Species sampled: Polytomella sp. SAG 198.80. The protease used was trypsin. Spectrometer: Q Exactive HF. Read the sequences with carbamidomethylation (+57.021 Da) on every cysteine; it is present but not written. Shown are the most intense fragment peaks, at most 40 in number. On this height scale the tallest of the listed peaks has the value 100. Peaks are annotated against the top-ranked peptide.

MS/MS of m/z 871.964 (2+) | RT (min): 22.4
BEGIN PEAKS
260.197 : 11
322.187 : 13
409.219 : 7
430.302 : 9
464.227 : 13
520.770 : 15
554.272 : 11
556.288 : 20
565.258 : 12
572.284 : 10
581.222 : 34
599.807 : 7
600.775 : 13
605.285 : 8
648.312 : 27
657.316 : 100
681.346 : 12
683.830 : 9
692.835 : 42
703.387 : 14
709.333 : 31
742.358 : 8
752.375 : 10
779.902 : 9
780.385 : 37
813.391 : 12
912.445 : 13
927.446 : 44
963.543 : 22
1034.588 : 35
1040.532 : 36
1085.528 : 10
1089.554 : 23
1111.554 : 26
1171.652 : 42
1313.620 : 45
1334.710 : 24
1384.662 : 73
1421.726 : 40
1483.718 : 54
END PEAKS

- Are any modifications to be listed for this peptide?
  Negative.

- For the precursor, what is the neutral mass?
  From (m/z − 1.00728) × 2 we get 1741.913 Da.

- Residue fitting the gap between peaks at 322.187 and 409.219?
  The gap equals 87.032 and corresponds to serine (S), which has a residue mass of 87.032.

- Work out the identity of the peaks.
  y2 (260.20), b3 (322.19), b4 (409.22), y4 (430.30), b8++ (464.23), b9++ (520.77), b5-H2O (554.27), b10++ (556.29), b5 (572.28), b11++ (599.81), b12-H2O++ (648.31), b12++ (657.32), b13-H2O++ (683.83), b13++ (692.84), y14++ (779.90), b7 (780.39), b8 (927.45), y9 (963.54), y10 (1034.59), b9 (1040.53), y11 (1171.65), b12 (1313.62), y12 (1334.71), b13 (1384.66), b14 (1483.72)

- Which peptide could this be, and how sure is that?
  LAHSYHAFLASDAVIK
Match probability: 0.99

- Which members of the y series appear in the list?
  y2, y4, y9, y10, y11, y12 and y14.

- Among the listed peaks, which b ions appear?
  b3, b4, b5, b7, b8, b9, b10, b11, b12, b13 and b14.

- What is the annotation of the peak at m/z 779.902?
  m/z 779.902, ion y14++, the last 14 residues (HSYHAFLASDAVIK), charge 2+.

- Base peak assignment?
  The peak at m/z 657.316 is b12++: the first 12 residues (LAHSYHAFLASD), charge 2+.